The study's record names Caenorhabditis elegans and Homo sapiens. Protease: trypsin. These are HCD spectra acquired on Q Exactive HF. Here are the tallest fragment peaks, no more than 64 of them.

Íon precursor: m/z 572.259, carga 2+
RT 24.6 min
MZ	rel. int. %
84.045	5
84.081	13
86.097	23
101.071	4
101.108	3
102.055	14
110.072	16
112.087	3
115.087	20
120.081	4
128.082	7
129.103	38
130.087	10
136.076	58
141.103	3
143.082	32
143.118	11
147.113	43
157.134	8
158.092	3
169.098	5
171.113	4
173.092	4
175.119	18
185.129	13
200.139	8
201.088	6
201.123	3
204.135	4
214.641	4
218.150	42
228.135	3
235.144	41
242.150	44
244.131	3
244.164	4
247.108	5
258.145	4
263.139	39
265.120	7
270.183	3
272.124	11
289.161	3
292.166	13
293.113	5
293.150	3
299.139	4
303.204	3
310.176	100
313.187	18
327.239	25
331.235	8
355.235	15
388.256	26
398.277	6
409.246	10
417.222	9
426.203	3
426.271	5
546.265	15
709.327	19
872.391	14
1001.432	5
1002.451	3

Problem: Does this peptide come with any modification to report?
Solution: None.

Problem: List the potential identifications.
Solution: AAEYYEQNR
Posterior probability: 99%

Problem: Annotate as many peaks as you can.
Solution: 84.045 = immonium E-H2O, 101.071 = immonium Q, 102.055 = immonium E, 112.087 = immonium R-NH3, 115.087 = a2, 136.076 = immonium Y, 143.082 = b2, 158.092 = y1-NH3, 175.119 = y1, 244.131 = a3, 265.120 = y4-NH3^2+, 272.124 = b3, 289.161 = y2, 417.222 = y3, 546.265 = y4, 709.327 = y5, 872.391 = y6, 1001.432 = y7

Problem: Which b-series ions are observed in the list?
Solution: b2 and b3.

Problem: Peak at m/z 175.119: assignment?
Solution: You are looking at y1 at m/z 175.119, which corresponds to the last residue (R), charge 1+.

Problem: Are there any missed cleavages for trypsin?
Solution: No missed sites.

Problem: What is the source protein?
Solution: Gamma-soluble NSF attachment protein (CELE_Y59A8B.8, Q9NEQ8, Caenorhabditis elegans), residues 64 to 72.